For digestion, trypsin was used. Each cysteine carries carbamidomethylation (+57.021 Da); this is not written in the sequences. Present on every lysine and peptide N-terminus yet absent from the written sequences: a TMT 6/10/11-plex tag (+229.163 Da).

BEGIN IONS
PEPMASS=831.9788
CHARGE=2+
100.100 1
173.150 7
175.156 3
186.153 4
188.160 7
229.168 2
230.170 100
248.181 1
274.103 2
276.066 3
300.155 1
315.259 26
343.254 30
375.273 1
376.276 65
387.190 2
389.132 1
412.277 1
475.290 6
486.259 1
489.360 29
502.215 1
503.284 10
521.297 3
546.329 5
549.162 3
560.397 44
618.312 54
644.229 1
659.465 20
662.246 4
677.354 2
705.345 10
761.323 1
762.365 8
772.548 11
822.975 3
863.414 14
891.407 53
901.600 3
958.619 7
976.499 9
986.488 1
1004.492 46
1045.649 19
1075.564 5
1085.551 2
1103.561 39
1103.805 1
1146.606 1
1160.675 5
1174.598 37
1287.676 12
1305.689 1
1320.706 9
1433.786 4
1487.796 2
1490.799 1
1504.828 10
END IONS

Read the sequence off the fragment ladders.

In neutral form, the 2+ precursor at m/z 831.9788 has a mass of 1661.943 Da.

The y-ion series, read from the C-terminus, with a start of 19.018 (water plus a proton):
y1 376.276: +357.258 = K(+229.16)
y2 489.360: +113.084 = L/I
y3 560.397: +71.037 = A
y4 659.465: +99.068 = V
y5 772.548: +113.083 = L/I
y6 901.600: +129.052 = E
y7 958.619: +57.019 = G
y8 1045.649: +87.030 = S
y9 1160.675: +115.026 = D
y10 1320.706: +160.031 = C(+57.02)
The gap from the last y ion to the whole peptide (MH+) is 342.24, which corresponds to L/I with the terminal +229.16

For the b series, read from the N-terminus and start from a proton (1.007):
b1 343.254: +342.247 = L/I with the terminal +229.16
b2 503.284: +160.030 = C(+57.02)
b3 618.312: +115.028 = D
b4 705.345: +87.033 = S
b5 762.365: +57.020 = G
b6 891.407: +129.042 = E
b7 1004.492: +113.085 = L/I
b8 1103.561: +99.069 = V
b9 1174.598: +71.037 = A
b10 1287.676: +113.078 = L/I
Whole peptide (MH+, less water) minus the last b ion: 357.26 = K(+229.16)

The assignment is LCDSGELVAIK, and calculation gives its mass as 1661.943 Da. The masses do not tell L from I, so that choice is not read from the ladders.

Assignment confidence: 0.99
Fragment ions: 230.17 (tag ion) | 376.28 (y1) | 618.31 (b3) | 891.41 (b6) | 1004.49 (b7) | 560.40 (y3) | 1103.56 (b8) | 1174.60 (b9) | 343.25 (b1) | 489.36 (y2) | 315.26 (a1) | 659.47 (y4) | 1045.65 (y8) | 863.41 (a6) | 1287.68 (b10) | 772.55 (y5) | 705.35 (b4) | 503.28 (b2) | 976.50 (a7) | 1320.71 (y10) | 762.37 (b5) | 958.62 (y7) | 475.29 (a2) | 1160.68 (y9) | 1075.56 (a8) | 276.07 (int(CD)) | 901.60 (y6) | 822.98 (precursor-H2O 2+) | 387.19 (int(SGEL)) | 274.10 (int(SGE)) | 1085.55 (b8-H2O) | 300.16 (int(GEL)) | 389.13 (int(DSGE)) | 986.49 (b7-H2O) | 1146.61 (a9)